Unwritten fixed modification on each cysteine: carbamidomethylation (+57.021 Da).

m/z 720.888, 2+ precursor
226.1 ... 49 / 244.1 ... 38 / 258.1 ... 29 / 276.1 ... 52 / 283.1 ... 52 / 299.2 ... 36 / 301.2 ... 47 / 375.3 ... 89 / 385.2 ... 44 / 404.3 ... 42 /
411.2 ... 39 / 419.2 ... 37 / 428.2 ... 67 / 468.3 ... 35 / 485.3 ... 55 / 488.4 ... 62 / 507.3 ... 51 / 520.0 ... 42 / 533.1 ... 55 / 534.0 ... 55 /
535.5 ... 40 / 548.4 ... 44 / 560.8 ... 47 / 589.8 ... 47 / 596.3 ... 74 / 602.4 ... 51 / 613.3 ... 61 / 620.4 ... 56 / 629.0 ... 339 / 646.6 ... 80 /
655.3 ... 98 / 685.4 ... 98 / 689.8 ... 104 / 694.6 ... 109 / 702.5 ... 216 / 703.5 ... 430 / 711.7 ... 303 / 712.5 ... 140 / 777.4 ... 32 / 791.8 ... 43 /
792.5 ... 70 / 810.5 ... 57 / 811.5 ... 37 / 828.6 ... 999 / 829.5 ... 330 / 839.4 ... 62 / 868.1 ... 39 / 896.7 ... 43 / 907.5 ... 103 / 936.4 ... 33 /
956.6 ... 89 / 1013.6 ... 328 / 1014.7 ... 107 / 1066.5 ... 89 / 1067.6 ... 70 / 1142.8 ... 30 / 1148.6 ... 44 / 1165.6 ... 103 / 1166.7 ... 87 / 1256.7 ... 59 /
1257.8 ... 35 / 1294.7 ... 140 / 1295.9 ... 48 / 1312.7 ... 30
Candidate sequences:
  ALNEGKPENIVEK: near certain, 99%
Modified residues: none
Chemical formula: C62H105N17O22
Calculated monoisotopic mass: 1439.7620 Da
Backbone bonds with an ion: 11 of 12
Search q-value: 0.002
Observed mass: 1439.761 Da
Marked peaks:
828.6: y7
629.0: y11++
829.5: y7 M+1
1013.6: y9
711.7: p-H2O++
1294.7: b12
1014.7: y9 M+1
1165.6: b11
685.4: y12++
1066.5: b10
375.3: y3
956.6: y8
1166.7: b11 M+1
596.3: b6-NH3
1067.6: b10 M+1
428.2: b4
488.4: y4
839.4: b8
613.3: b6
1256.7: y11
810.5: y7-H2O
485.3: b5
276.1: y2
602.4: y5
507.3: y9++
1148.6: b11-NH3
411.2: b4-NH3
299.2: b3
1257.8: y11 M+1
936.4: b9-NH3
258.1: y2-H2O

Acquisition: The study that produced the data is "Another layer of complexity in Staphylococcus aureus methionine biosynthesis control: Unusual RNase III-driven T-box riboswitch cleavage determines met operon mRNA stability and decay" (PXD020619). The sample originates from Staphylococcus aureus subsp. aureus str. Newman. Recorded for this sample: strain: Newman; material: cells; medium: chemically defined medium without methionine; treatment: methionine addition after methionine deprivation; dose: 10 mM methionine. Digestion protease: trypsin. Fragments were measured at unit resolution, so match them within 0.5 m/z.